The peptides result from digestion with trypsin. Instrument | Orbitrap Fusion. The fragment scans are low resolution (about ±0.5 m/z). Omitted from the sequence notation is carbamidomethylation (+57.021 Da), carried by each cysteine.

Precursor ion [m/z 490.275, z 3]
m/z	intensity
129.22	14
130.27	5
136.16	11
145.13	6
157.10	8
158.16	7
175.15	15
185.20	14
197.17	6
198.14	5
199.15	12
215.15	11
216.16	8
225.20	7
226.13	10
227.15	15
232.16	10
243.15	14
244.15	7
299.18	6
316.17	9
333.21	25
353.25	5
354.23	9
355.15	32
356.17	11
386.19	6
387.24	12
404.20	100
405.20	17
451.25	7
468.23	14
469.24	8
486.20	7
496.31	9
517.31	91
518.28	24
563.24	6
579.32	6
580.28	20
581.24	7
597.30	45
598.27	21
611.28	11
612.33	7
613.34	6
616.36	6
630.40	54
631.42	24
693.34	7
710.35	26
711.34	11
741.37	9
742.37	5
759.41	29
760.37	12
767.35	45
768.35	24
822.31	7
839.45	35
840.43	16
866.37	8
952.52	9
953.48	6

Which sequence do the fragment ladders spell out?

Given a precursor m/z of 490.275 and a charge of 3+, the neutral mass equals 1467.803 Da.

From a start of water plus a proton (19.018), the y ions read from the C-terminal end:
y1 175.15: +156.13 = R
y2 232.16: +57.01 = G
y3 333.21: +101.05 = T
y4 404.20: +70.99 = A
y5 517.31: +113.11 = L/I
y6 630.40: +113.09 = L/I
y7 759.41: +129.01 = E
Mass difference, last y ion to MH+: 709.40 = an unresolved gap

Beginning at a proton (1.007), read the b ions from the N-terminus:
b2 243.15: +242.14 = a gap, perhaps E + L/I, or K/Q + N
b? 597.30: +354.15 = an unresolved gap
b? 710.35: +113.05 = L/I
b? 839.45: +129.10 = E
b? 952.52: +113.07 = L/I

From these steps alone: [242.14 Da][354.15 Da]LELLATGR. Leu and Ile weigh the same, so both are written L.

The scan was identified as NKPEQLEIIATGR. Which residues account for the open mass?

- NK: calculated 242.138, observed 242.14
- PEQ: calculated 354.154, observed 354.15
Whole peptide: calculated 1467.805 Da, measured 1467.803.

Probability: 0.99
Matched peaks: 404.20 = y4+; 517.31 = y5+; 630.40 = y6+; 597.30 = b5+; 839.45 = b7+; 759.41 = y7+; 710.35 = b6+; 333.21 = y3+; 518.28 = y5+ isotope; 631.42 = y6+ isotope; 598.27 = b5+ isotope; 580.28 = b5-NH3+; 405.20 = y4+ isotope; 840.43 = b7+ isotope; 175.15 = y1+; 243.15 = b2+; 468.23 = b8-NH3++ or b8-H2O++; 760.37 = y7+ isotope; 387.24 = y4-NH3+; 711.34 = b6+ isotope; 215.15 = a2+ or y2-NH3+; 226.13 = b2-NH3+; 232.16 = y2+; 952.52 = b8+; 316.17 = y3-NH3+ or y6++; 157.10 = y1-H2O+; 693.34 = b6-NH3+; 225.20 = b2-H2O+; 451.25 = b4-H2O+; 581.24 = b5-NH3+ isotope; 299.18 = b5++; 953.48 = b8+ isotope; 579.32 = b5-H2O+; 386.19 = y4-H2O+